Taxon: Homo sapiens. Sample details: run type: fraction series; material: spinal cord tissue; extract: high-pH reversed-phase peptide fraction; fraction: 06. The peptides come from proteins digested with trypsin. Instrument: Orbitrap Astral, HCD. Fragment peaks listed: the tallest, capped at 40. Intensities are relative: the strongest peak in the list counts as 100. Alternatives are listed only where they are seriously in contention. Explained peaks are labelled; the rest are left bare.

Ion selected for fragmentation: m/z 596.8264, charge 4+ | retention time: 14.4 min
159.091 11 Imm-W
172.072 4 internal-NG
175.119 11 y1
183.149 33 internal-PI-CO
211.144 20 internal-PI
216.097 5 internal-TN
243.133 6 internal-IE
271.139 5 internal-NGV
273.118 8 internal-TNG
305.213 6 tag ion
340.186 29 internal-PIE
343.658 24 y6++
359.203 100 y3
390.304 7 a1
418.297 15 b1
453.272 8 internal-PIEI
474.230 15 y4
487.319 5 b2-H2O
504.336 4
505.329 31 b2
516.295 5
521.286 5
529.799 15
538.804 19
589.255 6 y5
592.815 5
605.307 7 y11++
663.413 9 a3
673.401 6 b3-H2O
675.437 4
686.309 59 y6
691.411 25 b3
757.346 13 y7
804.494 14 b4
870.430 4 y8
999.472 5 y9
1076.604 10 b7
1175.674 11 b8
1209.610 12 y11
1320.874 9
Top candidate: [TMTpro]-ISWLTNGVPIEIAPDDPSR (very high, 99%)
Modifications: a TMTpro tag on the N-terminus | Chemical formula: C101[13C]7H171N25[15N]2O33 | Share of listed intensity explained: 89% | Bond coverage: 14 of 18 | From protein: Neuronal cell adhesion molecule (NRCAM, Q92823) | Taxon: Homo sapiens | Order not shown by the fragments: T5-G7, P9-I10, P17-S18